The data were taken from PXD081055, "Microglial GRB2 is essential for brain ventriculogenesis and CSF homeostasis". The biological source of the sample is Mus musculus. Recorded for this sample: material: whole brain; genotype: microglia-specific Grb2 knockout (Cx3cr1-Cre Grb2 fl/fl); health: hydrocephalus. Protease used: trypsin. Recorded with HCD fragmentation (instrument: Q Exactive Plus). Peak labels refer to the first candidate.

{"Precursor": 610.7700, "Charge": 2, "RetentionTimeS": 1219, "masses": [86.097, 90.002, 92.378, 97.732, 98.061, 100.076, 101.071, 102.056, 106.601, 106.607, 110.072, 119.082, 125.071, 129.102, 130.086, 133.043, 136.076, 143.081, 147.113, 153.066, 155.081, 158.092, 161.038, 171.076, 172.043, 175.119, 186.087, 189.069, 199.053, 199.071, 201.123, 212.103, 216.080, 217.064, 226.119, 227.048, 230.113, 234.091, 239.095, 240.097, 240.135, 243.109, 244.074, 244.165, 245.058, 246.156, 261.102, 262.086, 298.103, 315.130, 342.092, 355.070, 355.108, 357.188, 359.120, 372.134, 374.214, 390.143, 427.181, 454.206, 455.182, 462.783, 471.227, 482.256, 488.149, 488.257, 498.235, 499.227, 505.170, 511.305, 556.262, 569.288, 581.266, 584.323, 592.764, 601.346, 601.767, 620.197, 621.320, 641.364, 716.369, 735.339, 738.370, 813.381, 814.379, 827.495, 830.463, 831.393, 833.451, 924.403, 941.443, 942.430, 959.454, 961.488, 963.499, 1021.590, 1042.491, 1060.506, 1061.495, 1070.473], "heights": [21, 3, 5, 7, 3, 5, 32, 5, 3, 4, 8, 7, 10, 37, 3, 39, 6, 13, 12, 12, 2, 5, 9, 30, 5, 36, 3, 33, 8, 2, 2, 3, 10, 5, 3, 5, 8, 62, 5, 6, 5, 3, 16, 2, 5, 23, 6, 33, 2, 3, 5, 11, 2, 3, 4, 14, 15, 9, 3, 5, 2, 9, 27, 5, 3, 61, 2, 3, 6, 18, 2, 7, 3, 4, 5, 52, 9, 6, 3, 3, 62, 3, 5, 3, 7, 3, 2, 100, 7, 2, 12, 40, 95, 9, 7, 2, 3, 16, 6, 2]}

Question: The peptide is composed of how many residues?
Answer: The peptide is 10 residues long.

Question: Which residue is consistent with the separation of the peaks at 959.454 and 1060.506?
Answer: The difference is 101.052, which corresponds to threonine (T), residue mass 101.048.

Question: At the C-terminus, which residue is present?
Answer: It is arginine (R).

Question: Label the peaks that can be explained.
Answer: y1 175.12, y2 246.16, y3 374.21, y4 488.26, y5 601.35, y6 716.37, y7 831.39, y8 959.45, y9 1060.51, b2 262.09, b3 390.14, b4 505.17, b5 620.20, y1-NH3 158.09, y3-NH3 357.19, y4-NH3 471.23, y7-H2O 813.38, y8-H2O 941.44, y8-NH3 942.43, y9-H2O 1042.49, b2-H2O 244.07, b3-H2O 372.13, b4-NH3 488.15, a1 133.04, a2 234.09, prec-H2O++ 601.77, int. TQ-H2O 212.10, int. TQ 230.11, int. NQ 243.11, int. QDD 359.12, imm. L/I 86.10, imm. Q 101.07

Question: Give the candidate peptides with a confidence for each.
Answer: C[Carbamidomethyl]TQDDINQAR 99%

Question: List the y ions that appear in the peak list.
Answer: y1, y2, y3, y4, y5, y6, y7, y8 and y9.

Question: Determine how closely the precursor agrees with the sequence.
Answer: Using the theoretical m/z of 610.7699, one obtains an error of +0.2 ppm.

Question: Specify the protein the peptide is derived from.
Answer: Epidermal growth factor receptor substrate 15-like 1 (Eps15l1, Q60902), residues 533 to 542.